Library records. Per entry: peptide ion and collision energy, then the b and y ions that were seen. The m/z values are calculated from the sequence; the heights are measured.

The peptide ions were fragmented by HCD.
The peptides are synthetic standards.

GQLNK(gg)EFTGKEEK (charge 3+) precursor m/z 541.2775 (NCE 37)
186.087 [100] [b(2)]
691.362 [73] [y(6)]
838.430 [66] [y(7)]
590.314 [59] [y(5)]
967.473 [46] [y(8)]
662.331 [28] [y(10)^2+]
605.309 [27] [y(9)^2+]
276.155 [26] [y(2)]
147.113 [22] [y(1)]
718.873 [19] [y(11)^2+]
405.198 [17] [y(3)]
545.270 [17] [b(9)^2+]
533.293 [11] [y(4)]
1209.611 [11] [y(9)]
346.185 [10] [y(6)^2+]
299.171 [7] [b(3)]
419.719 [7] [y(7)^2+]
295.661 [6] [y(5)^2+]
655.352 [5] [b(5)]
484.240 [4] [y(8)^2+]
931.463 [4] [b(7)]
784.395 [2] [b(6)]
1323.654 [2] [y(10)]

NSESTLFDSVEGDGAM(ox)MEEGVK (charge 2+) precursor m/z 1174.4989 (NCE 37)
202.082 [100] [b(2)]
331.125 [68] [b(3)]
432.245 [52] [y(4)]
303.203 [42] [y(3)]
561.288 [42] [y(5)]
692.328 [36] [y(6)]
147.113 [28] [y(1)]
1139.471 [25] [y(11)]
967.422 [24] [y(9)]
1268.513 [13] [y(12)]
839.364 [12] [y(7)]
418.157 [10] [b(4)]
1454.614 [9] [y(14)]
246.181 [6] [y(2)]
1569.641 [6] [y(15)]
632.289 [5] [b(6)]
1367.582 [5] [y(13)]
1716.709 [4] [y(16)]

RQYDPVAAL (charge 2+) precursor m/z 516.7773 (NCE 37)
563.257 [100] [b(4)]
660.310 [44] [b(5)]
759.378 [30] [b(6)]
830.416 [23] [b(7)]
132.102 [22] [y(1)]
203.139 [18] [y(2)]
330.659 [13] [b(5)^2+]
282.132 [5] [b(4)^2+]
901.453 [5] [b(8)]
448.230 [4] [b(3)]
285.167 [2] [b(2)]

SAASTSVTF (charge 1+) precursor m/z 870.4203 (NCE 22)
604.294 [100] [b(7)]
705.341 [86] [b(8)]
505.225 [41] [b(6)]
418.193 [25] [b(5)]
554.282 [20] [y(5)]
641.314 [20] [y(6)]
712.351 [20] [y(7)]
267.134 [16] [y(2)]
317.146 [12] [b(4)]
453.234 [10] [y(4)]
230.114 [6] [b(3)]
366.202 [4] [y(3)]

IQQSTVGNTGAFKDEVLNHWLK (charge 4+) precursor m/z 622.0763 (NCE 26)
742.703 [100] [b(20)^3+]
914.971 [87] [y(16)^2+]
242.150 [85] [b(2)]
778.915 [48] [y(13)^2+]
610.316 [34] [y(16)^3+]
748.718 [30] [y(20)^3+]
829.438 [28] [y(14)^2+]
706.032 [25] [y(19)^3+]
964.505 [23] [y(17)^2+]
643.339 [21] [y(17)^3+]
886.460 [20] [y(15)^2+]
370.208 [16] [b(3)]
697.378 [15] [y(5)]
780.397 [15] [b(21)^3+]
677.022 [13] [y(18)^3+]
147.113 [11] [y(1)]
1015.029 [11] [y(18)^2+]
714.885 [10] [y(11)^2+]
750.404 [10] [y(12)^2+]
558.288 [8] [b(5)]
1058.545 [8] [y(19)^2+]
446.276 [7] [y(3)]
553.295 [7] [y(14)^3+]
591.309 [7] [y(15)^3+]
260.197 [5] [y(2)]
349.193 [5] [y(5)^2+]
405.735 [5] [y(6)^2+]
519.612 [5] [y(13)^3+]
583.335 [5] [y(4)]
641.351 [5] [y(10)^2+]
791.405 [5] [y(21)^3+]
1153.600 [5] [y(9)]
455.269 [3] [y(7)^2+]
457.241 [3] [b(4)]
577.304 [3] [y(9)^2+]
714.378 [3] [b(7)]
828.421 [3] [b(8)]
788.884 [2] [b(15)^2+]

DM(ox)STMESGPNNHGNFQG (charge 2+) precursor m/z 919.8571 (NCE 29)
263.070 [100] [b(2)]
1128.482 [74] [y(11)]
1041.450 [68] [y(10)]
984.428 [41] [y(9)]
1257.524 [33] [y(12)]
451.149 [30] [b(4)]
659.290 [28] [y(6)]
204.098 [21] [y(2)]
350.102 [21] [b(3)]
1388.565 [13] [y(13)]
711.232 [11] [b(6)]
773.333 [11] [y(7)]
582.190 [9] [b(5)]
351.166 [8] [y(3)]
1489.612 [8] [y(14)]

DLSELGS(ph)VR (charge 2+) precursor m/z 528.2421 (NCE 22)
827.366 [100] [y(7)]
229.118 [62] [b(2)]
498.207 [54] [y(4)]
611.291 [53] [y(5)]
414.187 [26] [y(7)^2+]
316.150 [24] [b(3)]
740.334 [23] [y(6)]
445.193 [22] [b(4)]
558.277 [14] [b(5)]
175.119 [8] [y(1)]
274.187 [8] [y(2)]
441.186 [6] [y(3)]

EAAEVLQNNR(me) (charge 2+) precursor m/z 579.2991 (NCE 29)
658.363 [100] [y(5)]
545.279 [54] [y(4)]
757.432 [54] [y(6)]
201.087 [40] [b(2)]
886.474 [30] [y(7)]
417.220 [25] [y(3)]
957.511 [18] [y(8)]
189.135 [14] [y(1)]
401.167 [14] [b(4)]
272.124 [13] [b(3)]
500.235 [6] [b(5)]
303.178 [3] [y(2)]
329.685 [3] [y(5)^2+]
379.219 [3] [y(6)^2+]

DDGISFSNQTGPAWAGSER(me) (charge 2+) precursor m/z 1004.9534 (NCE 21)
804.874 [100] [y(15)^2+]
944.458 [53] [y(9)]
761.358 [39] [y(14)^2+]
1045.506 [38] [y(10)]
533.268 [35] [y(5)]
1374.640 [31] [y(13)]
889.926 [25] [y(17)^2+]
462.231 [24] [y(4)]
1065.448 [22] [b(10)]
887.437 [21] [y(8)]
719.347 [19] [y(6)]
1173.565 [18] [y(11)]
1290.560 [17] [b(13)]
1476.639 [15] [b(14)]
1287.608 [13] [y(12)]
1608.740 [9] [y(15)]
1521.708 [7] [y(14)]
836.342 [6] [b(8)]
964.401 [6] [b(9)]
288.083 [5] [b(3)]
401.167 [5] [b(4)]
488.199 [5] [b(5)]
722.299 [5] [b(7)]
1547.676 [5] [b(15)]
189.135 [4] [y(1)]

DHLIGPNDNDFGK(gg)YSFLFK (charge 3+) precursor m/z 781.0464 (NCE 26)
366.177 [100] [b(3)]
931.939 [96] [y(15)^2+]
253.093 [86] [b(2)]
988.481 [61] [y(16)^2+]
479.261 [55] [b(4)]
804.429 [46] [y(6)]
1103.588 [34] [y(8)]
1045.023 [32] [y(17)^2+]
294.181 [27] [y(2)]
625.832 [27] [y(9)^2+]
903.428 [27] [y(14)^2+]
1091.475 [22] [b(10)]
641.366 [21] [y(5)]
536.283 [19] [b(5)]
769.355 [19] [b(13)^2+]
147.113 [15] [y(1)]
552.298 [15] [y(8)^2+]
407.265 [11] [y(3)]
546.241 [11] [b(10)^2+]
1250.657 [11] [y(9)]
1046.567 [10] [y(7)]
554.334 [9] [y(4)]
862.405 [9] [b(8)]
740.367 [8] [y(11)^2+]
523.787 [7] [y(7)^2+]
747.378 [7] [b(7)]
1238.544 [7] [b(11)]
683.346 [6] [y(10)^2+]
797.880 [5] [y(12)^2+]
976.448 [5] [b(9)]
1024.479 [5] [b(17)^2+]
1365.684 [5] [y(10)]
850.887 [4] [b(14)^2+]
1295.565 [4] [b(12)]
894.403 [3] [b(15)^2+]
967.937 [3] [b(16)^2+]
1479.727 [3] [y(11)]
488.728 [2] [b(9)^2+]
619.775 [2] [b(11)^2+]
431.706 [1] [b(8)^2+]
854.902 [1] [y(13)^2+]
1594.754 [1] [y(12)]

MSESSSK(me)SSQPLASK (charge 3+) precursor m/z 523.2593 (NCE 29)
718.865 [100] [y(14)^2+]
675.349 [42] [y(13)^2+]
610.828 [32] [y(12)^2+]
567.312 [10] [y(11)^2+]
219.080 [8] [b(2)]
515.319 [6] [y(5)]
234.145 [5] [y(2)]
523.796 [4] [y(10)^2+]
305.182 [3] [y(3)]
147.113 [2] [y(1)]
348.122 [1] [b(3)]
480.280 [1] [y(9)^2+]